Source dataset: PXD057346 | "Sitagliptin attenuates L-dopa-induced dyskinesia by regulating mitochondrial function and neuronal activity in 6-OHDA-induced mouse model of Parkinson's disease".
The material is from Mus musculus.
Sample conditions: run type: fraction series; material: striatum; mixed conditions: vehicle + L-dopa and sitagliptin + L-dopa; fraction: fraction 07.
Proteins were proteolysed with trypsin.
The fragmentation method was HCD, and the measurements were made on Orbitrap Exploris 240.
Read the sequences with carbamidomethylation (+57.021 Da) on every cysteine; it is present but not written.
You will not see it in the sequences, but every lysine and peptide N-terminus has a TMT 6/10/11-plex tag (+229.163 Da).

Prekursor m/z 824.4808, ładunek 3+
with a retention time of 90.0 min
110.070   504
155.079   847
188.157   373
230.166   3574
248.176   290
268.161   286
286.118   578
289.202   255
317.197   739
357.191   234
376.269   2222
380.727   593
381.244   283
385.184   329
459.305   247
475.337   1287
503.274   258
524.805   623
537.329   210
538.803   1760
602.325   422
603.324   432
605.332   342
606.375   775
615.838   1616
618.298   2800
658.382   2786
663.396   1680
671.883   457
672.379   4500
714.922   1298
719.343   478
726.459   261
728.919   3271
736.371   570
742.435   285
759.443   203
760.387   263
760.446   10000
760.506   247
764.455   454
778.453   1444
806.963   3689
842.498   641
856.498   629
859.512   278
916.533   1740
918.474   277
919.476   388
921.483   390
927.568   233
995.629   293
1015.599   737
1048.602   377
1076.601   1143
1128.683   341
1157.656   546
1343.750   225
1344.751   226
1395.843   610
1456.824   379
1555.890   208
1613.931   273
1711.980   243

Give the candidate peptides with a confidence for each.
- SWDTKPGLLVGVPGMVK - firm

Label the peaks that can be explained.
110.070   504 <none>
155.079   847 <internal-PG>
188.157   373 <none>
230.166   3574 <whole tag>
248.176   290 <none>
268.161   286 <internal-PGL>
286.118   578 <internal-PGM>
289.202   255 <a1>
317.197   739 <b1>
357.191   234 <none>
376.269   2222 <y1>
380.727   593 <y5 2+>
381.244   283 <internal-PGLL>
385.184   329 <internal-VPGM>
459.305   247 <internal-TK>
475.337   1287 <y2>
503.274   258 <b2>
524.805   623 <none>
537.329   210 <internal-PGLLVG>
538.803   1760 <b5 2+>
602.325   422 <none>
603.324   432 <none>
605.332   342 <none>
606.375   775 <y3>
615.838   1616 <b7 2+>
618.298   2800 <b3>
658.382   2786 <none>
663.396   1680 <y4>
671.883   457 <none>
672.379   4500 <b8 2+>
714.922   1298 <none>
719.343   478 <b4>
726.459   261 <none>
728.919   3271 <b9 2+>
736.371   570 <none>
742.435   285 <none>
759.443   203 <none>
760.387   263 <none>
760.446   10000 <y5>
760.506   247 <none>
764.455   454 <none>
778.453   1444 <b10 2+>
806.963   3689 <b11 2+>
842.498   641 <none>
856.498   629 <b12 2+>
859.512   278 <y6>
916.533   1740 <y7>
918.474   277 <none>
919.476   388 <none>
921.483   390 <none>
927.568   233 <y14 2+>
995.629   293 <none>
1015.599   737 <y8>
1048.602   377 <a5>
1076.601   1143 <b5>
1128.683   341 <y9>
1157.656   546 <none>
1343.750   225 <b8>
1344.751   226 <b8 13C>
1395.843   610 <y12>
1456.824   379 <b9>
1555.890   208 <b10>
1613.931   273 <none>
1711.980   243 <b12>

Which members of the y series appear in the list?
y1, y2, y3, y4, y5, y6, y7, y8, y9, y12 and y14.